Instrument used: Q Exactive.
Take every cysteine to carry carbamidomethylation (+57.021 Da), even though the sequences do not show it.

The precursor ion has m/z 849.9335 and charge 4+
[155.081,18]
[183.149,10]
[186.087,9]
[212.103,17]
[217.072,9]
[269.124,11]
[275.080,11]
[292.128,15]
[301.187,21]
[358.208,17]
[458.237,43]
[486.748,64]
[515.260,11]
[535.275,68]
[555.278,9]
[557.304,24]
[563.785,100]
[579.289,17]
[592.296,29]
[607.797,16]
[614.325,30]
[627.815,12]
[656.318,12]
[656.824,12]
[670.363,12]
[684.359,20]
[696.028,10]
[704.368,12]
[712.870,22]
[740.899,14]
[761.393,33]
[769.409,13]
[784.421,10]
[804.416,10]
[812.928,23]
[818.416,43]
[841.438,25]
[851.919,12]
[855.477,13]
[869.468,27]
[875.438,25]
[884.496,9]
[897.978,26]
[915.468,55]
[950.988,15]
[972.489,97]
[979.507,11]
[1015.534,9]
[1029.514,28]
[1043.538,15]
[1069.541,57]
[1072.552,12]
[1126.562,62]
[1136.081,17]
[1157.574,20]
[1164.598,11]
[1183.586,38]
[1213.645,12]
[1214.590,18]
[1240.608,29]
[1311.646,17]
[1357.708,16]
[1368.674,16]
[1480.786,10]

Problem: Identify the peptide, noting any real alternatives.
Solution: RKELEQVCNPIISGLYQGAGGPGPGGFGAQGPKG [99%]

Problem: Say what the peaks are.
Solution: 155.081 -> int(GP) | 186.087 -> int(QG) | 212.103 -> int(NP) | 269.124 -> int(GGPG) | 275.080 -> int(CN) | 292.128 -> int(YQ) | 301.187 -> y_3 | 358.208 -> y_4 | 486.748 -> y_11^2 | 515.260 -> y_12^2 | 555.278 -> y_13-NH3^2 | 557.304 -> y_6 | 563.785 -> y_13^2 | 579.289 -> b_9^2 | 592.296 -> y_14^2 | 614.325 -> y_7 | 627.815 -> b_10^2 | 656.318 -> y_16^2 | 656.824 -> y_16^2+i | 684.359 -> b_11^2 | 696.028 -> b_18^3 | 740.899 -> b_12^2 | 761.393 -> y_8 | 804.416 -> b_14-NH3^2 | 812.928 -> b_14^2 | 818.416 -> y_9 | 841.438 -> b_24^3 | 869.468 -> b_15^2 | 875.438 -> y_10 | 972.489 -> y_11 | 1015.534 -> a_8 | 1029.514 -> y_12 | 1043.538 -> b_8 | 1126.562 -> y_13 | 1136.081 -> b_21^2 | 1157.574 -> b_9 | 1183.586 -> y_14 | 1240.608 -> y_15 | 1311.646 -> y_16 | 1368.674 -> y_17 | 1480.786 -> b_12

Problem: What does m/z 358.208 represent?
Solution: mz=358.208; ion=y_4; description=the last 4 residues (GPKG), charge 1+

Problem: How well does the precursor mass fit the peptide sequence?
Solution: Calculated m/z: 849.9334; error: +0.1 ppm.

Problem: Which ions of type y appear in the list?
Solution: y3, y4, y6, y7, y8, y9, y10, y11, y12, y13, y14, y15, y16 and y17.